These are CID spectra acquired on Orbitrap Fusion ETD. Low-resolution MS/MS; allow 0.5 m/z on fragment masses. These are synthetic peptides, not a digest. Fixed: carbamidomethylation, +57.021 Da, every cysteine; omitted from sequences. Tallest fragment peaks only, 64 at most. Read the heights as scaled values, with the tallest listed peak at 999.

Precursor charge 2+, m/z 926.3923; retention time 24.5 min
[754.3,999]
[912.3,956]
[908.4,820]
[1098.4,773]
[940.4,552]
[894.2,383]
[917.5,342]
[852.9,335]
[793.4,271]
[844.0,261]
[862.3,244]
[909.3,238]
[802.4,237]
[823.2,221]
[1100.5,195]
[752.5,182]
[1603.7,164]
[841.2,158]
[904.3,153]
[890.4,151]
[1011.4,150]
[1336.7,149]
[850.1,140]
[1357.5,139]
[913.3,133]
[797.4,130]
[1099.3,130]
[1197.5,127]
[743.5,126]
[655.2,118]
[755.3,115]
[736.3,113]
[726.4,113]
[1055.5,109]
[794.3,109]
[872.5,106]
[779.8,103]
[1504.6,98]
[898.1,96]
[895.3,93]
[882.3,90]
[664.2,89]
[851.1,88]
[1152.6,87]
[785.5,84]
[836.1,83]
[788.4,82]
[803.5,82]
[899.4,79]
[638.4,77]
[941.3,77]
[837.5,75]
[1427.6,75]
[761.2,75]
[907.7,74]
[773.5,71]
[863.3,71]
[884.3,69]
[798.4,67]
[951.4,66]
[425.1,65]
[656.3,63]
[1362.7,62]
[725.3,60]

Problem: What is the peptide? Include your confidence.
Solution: HSEATEVSVCQEM[Oxidation]VTE
How sure: 99%
Other possibilities: none in contention

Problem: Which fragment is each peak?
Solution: 912.3 (y7+), 1011.4 (y8+ +V), 1098.4 (y9+ +S), 1197.5 (y10+ +V), 1427.6 (y12+ +TE), 425.1 (b4+), 655.2 (b6+ +TE), 754.3 (b7+ +V), 841.2 (b8+ +S), 940.4 (b9+ +V), 1100.5 (b10+ +C), 1357.5 (b12+ +QE), 1504.6 (b13+ +M[Oxidation]), 1603.7 (b14+ +V), 802.4 (b14++), 852.9 (b15++ +T), 736.3 (b7-H2O+), 823.2 (b8-H2O+), 917.5 (precursor-H2O++), 656.3 (b6+ M+1), 755.3 (b7+ M+1), 913.3 (y7+ M+1), 941.3 (b9+ M+1), 1099.3 (y9+ M+1)